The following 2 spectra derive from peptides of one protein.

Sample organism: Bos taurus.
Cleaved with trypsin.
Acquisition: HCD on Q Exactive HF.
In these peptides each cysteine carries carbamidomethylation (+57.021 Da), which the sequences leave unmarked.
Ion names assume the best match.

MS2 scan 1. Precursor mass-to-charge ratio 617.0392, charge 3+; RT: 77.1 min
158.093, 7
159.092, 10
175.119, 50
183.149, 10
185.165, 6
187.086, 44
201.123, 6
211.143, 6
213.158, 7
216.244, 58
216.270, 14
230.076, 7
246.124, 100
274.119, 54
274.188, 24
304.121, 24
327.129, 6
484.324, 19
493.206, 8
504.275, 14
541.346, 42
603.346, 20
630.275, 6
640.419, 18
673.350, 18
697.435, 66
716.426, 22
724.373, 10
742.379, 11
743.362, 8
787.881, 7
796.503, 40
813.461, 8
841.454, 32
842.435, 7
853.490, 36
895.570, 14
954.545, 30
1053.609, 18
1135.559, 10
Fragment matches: 175.119 [y1 +R]; 484.324 [y4 +PVL]; 541.346 [y5 +G]; 640.419 [y6 +V]; 697.435 [y7 +G]; 796.503 [y8 +V]; 895.570 [y9 +V]; 742.379 [b7]; 841.454 [b8 +V]; 954.545 [b9 +L]; 1053.609 [b10 +V]; 158.093 [y1-17]; 724.373 [b7-18]; 813.461 [a8]
Assignment: LRDNGVSVLVVGVGPVLR (confidence 99%)

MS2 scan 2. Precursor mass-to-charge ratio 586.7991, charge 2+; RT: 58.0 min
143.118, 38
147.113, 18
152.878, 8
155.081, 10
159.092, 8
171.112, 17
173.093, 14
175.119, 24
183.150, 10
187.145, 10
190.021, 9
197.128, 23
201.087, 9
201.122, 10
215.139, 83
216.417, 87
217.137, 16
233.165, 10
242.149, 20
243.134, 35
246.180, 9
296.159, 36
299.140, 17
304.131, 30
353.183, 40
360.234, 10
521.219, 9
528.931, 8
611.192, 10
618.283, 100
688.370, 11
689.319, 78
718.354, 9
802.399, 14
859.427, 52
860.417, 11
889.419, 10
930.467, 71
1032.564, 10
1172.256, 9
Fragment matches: 175.119 [y1 +R]; 521.219 [y3 +CW]; 618.283 [y4 +P]; 689.319 [y5 +A]; 802.399 [y6 +L]; 859.427 [y7 +G]; 930.467 [y8 +A]; 243.134 [b2 +EL]; 296.159 [b3-18]; 353.183 [b4-18]; 215.139 [a2]; 143.118 [GL-28 internal]; 171.112 [GL internal]; 242.149 [LAG internal]; 159.092 [immonium W]
Assignment: ELAGLAPCWR (confidence 99%)

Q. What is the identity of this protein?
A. von Willebrand factor A domain-containing protein 2 (VWA2, A0AAA9SUQ2).

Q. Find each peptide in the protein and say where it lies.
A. ELAGLAPCWR (252-261), LRDNGVSVLVVGVGPVLR (655-672).

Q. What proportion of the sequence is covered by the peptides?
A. Sequence coverage: 28/849 residues, 3%.